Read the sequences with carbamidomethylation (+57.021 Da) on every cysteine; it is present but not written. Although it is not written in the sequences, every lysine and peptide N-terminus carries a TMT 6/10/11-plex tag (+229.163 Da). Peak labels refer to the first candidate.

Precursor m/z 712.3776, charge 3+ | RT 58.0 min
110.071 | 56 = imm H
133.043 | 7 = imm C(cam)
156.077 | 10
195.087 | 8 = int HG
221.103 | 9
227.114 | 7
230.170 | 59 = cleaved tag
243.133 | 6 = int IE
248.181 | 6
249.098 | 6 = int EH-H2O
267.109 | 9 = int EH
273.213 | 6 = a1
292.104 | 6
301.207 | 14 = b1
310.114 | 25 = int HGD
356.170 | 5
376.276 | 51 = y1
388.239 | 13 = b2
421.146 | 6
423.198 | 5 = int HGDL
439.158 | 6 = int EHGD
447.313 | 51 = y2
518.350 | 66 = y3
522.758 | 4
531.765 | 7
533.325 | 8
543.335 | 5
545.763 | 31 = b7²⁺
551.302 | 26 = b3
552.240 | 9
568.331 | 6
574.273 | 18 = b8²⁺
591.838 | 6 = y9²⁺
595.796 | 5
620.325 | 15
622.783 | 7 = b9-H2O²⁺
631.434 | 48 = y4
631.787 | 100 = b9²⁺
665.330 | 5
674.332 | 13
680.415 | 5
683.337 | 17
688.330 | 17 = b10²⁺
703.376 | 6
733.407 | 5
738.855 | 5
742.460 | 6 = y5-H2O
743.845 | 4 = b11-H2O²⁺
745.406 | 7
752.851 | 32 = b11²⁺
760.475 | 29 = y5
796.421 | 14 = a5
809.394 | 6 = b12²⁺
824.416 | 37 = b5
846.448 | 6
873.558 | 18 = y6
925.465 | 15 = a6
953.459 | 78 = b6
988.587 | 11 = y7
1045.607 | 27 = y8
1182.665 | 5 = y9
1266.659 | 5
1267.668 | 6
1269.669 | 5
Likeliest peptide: ASYCIEHGDLELAAK (confidence 99%)
Mods: only the fixed ones | Chemical formula: C88[13C]8H153N21[15N]2O29S | Calculated monoisotopic mass: 2134.1134 Da | Mass error: -1.2 ppm | Share of listed intensity explained: 82% | Bond coverage: 13 of 14 | Order taken from the database: C4-I5

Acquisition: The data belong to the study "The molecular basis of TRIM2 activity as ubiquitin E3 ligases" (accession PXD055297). Species listed for the study: Homo sapiens and Mus musculus. Conditions of this sample: method: TMT isobaric labelling, high pH reversed-phase fractionation, nanoLC-MS/MS DDA; fraction: fraction 10. Digestion was done with trypsin. MS/MS fragmentation: HCD.